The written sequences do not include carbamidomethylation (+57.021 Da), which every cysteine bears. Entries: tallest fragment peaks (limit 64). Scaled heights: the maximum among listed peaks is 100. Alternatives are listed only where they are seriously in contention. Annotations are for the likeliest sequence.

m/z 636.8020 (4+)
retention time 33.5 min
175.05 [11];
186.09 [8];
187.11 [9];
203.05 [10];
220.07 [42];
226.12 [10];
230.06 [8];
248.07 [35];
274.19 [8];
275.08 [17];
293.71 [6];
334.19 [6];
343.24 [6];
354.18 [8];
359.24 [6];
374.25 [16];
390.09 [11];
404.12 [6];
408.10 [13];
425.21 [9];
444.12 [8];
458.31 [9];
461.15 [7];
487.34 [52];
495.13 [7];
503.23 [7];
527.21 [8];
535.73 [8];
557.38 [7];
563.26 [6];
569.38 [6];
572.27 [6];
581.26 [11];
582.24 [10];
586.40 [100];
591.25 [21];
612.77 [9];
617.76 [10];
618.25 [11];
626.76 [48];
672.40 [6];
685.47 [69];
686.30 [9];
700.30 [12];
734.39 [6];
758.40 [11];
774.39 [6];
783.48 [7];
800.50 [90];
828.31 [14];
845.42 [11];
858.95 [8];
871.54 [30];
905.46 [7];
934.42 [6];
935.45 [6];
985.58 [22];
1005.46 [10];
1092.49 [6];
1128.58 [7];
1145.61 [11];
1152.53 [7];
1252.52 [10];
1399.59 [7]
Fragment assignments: y5 586.40, y7 800.50, y6 685.47, y4 487.34, b11++ 626.76, a2 220.07, b2 248.07, y8 871.54, y9 985.58, b10++ 591.25, internal CN 275.08, y3 374.25, b7 828.31, b3 408.10, b12++ 700.30, b3-H2O 390.09, b11-NH3++ 618.25, y10 1145.61, b11-H2O++ 617.76, b10-H2O++ 582.24, internal PQ 226.12, b11 1252.52, internal PQQA 425.21, b2-H2O 230.06, internal NA 186.09, y15++ 858.95, internal PQQ 354.18, b9++ 527.21, b12 1399.59, y7-NH3 783.48, internal CNAD 461.15, y10-NH3 1128.58, b4 495.13, y5-NH3 569.38, y5++ 293.71, internal PVH 334.19, y6++ 343.24
Best candidate: CSCSPVHPQQAFCNADVVIRAK
Reliability: very high, 99%
Modifications: only the fixed ones
Elemental formula: C106H170N34O33S3
Calculated mass: 2543.1832 Da
Mass error: -1.7 ppm
Intensity explained: 78%
Organism: Homo sapiens

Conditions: Organism(s): Homo sapiens. Experimental condition: strain: primary adipose-derived stem cells; medium: StemPro E8 serum- and albumin-free medium; time: 24 h preconditioning; method: nanoUPLC C18 reversed phase, Q Exactive Plus, positive mode, label-free. Fragment ions were generated by HCD.